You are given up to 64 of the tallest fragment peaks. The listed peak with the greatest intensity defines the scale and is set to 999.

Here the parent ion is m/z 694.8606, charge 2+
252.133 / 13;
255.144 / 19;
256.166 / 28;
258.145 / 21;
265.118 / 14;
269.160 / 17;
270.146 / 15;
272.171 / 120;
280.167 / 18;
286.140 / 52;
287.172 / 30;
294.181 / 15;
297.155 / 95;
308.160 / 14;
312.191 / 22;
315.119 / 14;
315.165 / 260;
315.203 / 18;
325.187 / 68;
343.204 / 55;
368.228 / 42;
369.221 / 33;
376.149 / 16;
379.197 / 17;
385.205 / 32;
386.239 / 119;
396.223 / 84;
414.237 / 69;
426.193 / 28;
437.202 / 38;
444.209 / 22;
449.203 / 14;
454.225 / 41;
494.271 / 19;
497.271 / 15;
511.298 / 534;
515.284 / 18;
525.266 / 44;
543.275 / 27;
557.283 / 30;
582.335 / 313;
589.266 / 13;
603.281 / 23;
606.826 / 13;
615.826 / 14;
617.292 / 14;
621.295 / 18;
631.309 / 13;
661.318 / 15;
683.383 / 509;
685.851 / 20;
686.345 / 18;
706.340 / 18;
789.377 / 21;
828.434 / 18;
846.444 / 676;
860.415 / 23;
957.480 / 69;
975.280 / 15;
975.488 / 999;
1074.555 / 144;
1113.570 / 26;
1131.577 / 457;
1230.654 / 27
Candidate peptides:
1) (ac)-SKNSSGSVAPKER - 45%
2) SK(ac)NSSGSVAPKER - 5%
These differ only in where the modification sits.
Observed mass: 1387.707 Da
Annotated peaks for the leading candidate: 1131.577 y11, 258.145 b2, 603.281 b6, 789.377 b8, 860.415 b9, 957.480 b10, 511.298 y4-18, 582.335 y5-18, 1113.570 y11-18, 557.283 y11-18^2+, 685.851 p-18^2+, 686.345 p-17^2+, 315.165 int GSVA

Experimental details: For digestion, trypsin was used. The fragmentation method was HCD, and the measurements were made on Orbitrap Exploris 480.